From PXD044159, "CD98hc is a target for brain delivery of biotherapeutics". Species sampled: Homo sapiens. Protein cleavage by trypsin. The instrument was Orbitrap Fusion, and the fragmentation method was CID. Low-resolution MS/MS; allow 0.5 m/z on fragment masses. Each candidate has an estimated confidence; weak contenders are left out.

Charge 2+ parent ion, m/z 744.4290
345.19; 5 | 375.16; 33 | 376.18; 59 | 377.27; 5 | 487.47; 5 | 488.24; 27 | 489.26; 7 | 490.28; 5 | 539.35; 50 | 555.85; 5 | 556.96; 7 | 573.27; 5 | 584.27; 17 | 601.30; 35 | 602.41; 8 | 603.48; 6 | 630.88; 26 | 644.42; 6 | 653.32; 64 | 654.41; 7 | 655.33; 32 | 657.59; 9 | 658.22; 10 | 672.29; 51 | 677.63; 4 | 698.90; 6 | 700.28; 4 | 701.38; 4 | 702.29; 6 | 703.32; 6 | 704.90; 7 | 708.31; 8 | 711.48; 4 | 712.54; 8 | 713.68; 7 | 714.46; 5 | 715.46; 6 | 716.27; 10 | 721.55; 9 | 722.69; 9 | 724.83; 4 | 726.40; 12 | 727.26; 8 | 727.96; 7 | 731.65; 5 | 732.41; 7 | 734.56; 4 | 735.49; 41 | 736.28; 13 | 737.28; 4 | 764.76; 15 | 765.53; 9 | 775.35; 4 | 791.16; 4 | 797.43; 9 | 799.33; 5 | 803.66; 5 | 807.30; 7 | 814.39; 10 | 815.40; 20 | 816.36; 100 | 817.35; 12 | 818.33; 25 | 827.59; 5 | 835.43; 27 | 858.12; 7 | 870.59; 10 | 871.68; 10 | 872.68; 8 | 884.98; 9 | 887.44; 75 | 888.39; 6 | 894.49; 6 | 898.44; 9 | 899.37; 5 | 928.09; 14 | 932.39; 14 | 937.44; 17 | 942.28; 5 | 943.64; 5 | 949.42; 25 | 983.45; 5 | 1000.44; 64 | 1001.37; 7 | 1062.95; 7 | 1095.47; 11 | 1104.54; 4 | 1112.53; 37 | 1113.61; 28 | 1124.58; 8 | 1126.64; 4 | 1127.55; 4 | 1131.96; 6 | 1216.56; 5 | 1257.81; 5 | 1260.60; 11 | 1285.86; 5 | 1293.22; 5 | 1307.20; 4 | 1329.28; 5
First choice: NLFILAYNYK[+229.1629]
Assignment confidence: secure, 99%
Close rivals: none close
Mods: a TMT 6/10/11-plex tag on K10
Formula: C70[13C]4H111N14[15N]O17
Calculated mass: 1486.8387 Da
Mass error: +3.2 ppm
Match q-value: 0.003
Protein: Fatty acid CoA ligase Acsl3 (ACSL3, O95573)
Protein positions: 407-416
Organism: Homo sapiens
Observed mass: 1486.843 Da
Identified fragments: 375.16 -> b3, 376.18 -> y1, 377.27 -> y1 isotope, 488.24 -> b4, 489.26 -> b4 isotope, 539.35 -> y2, 584.27 -> b5-NH3, 601.30 -> b5, 602.41 -> b5 isotope, 630.88 -> y8++, 653.32 -> y3, 655.33 -> b6-NH3, 672.29 -> b6, 735.49 -> prec-H2O++, 799.33 -> y4-NH3, 816.36 -> y4, 817.35 -> y4 isotope, 818.33 -> b7-NH3, 835.43 -> b7, 887.44 -> y5, 888.39 -> y5 isotope, 932.39 -> b8-NH3, 949.42 -> b8, 983.45 -> y6-NH3, 1000.44 -> y6, 1001.37 -> y6 isotope, 1095.47 -> b9-NH3, 1112.53 -> b9, 1113.61 -> y7, 1260.60 -> y8